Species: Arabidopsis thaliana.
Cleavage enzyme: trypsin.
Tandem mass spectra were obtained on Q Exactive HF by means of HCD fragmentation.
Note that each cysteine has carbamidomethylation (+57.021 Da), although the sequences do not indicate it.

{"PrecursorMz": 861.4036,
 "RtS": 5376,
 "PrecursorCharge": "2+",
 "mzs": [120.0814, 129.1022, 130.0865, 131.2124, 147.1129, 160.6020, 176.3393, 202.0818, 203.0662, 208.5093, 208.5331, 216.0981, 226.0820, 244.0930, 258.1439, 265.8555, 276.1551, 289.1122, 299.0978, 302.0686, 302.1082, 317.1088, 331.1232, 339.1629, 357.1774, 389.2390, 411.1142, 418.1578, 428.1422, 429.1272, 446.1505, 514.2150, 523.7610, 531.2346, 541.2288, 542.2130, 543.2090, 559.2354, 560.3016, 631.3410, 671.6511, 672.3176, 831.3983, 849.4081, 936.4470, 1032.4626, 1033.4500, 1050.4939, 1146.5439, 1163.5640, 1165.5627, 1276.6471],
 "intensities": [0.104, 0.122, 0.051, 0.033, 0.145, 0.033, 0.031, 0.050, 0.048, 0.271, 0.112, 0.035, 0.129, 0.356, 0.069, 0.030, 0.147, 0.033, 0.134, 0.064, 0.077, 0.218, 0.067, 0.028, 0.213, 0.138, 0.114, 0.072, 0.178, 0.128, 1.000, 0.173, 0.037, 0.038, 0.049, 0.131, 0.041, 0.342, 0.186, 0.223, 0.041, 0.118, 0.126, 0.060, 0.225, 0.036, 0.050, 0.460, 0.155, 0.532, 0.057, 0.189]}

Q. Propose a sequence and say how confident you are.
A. DSNEILNSW[Dioxidation]AGNLEK
Conf.: strong
Next best: none

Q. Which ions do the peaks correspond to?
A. 129.1022 y1-H2O+, 130.0865 y1-NH3+, 147.1129 y1+, 202.0818 int SN, 203.0662 b2+, 216.0981 int NE-CO, 226.0820 int NE-H2O, 244.0930 int NE, 258.1439 y2-H2O+, 276.1551 y2+, 289.1122 a3+, 299.0978 b3-H2O+, 317.1088 b3+, 331.1232 int SNE, 339.1629 int NEI-H2O, 357.1774 int NEI, 389.2390 y3+, 418.1578 a4+, 428.1422 b4-H2O+, 429.1272 b4-NH3+, 446.1505 b4+, 541.2288 b5-H2O+, 542.2130 b5-NH3+, 559.2354 b5+, 560.3016 y5+, 631.3410 y6+, 672.3176 b6+, 831.3983 y7-H2O+, 849.4081 y7+, 936.4470 y8+, 1032.4626 y9-H2O+, 1033.4500 y9-NH3+, 1050.4939 y9+, 1146.5439 y10-NH3+, 1163.5640 y10+, 1276.6471 y11+

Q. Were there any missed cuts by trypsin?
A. No, none.

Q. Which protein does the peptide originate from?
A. 26S proteasome non-ATPase regulatory subunit 12 homolog A (RPN5A, Q9FIB6), residues 403 to 417; the same sequence is also encoded elsewhere (other genes: 1).

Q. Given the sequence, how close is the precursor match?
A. +1.3 ppm, based on a calculated m/z of 861.4025.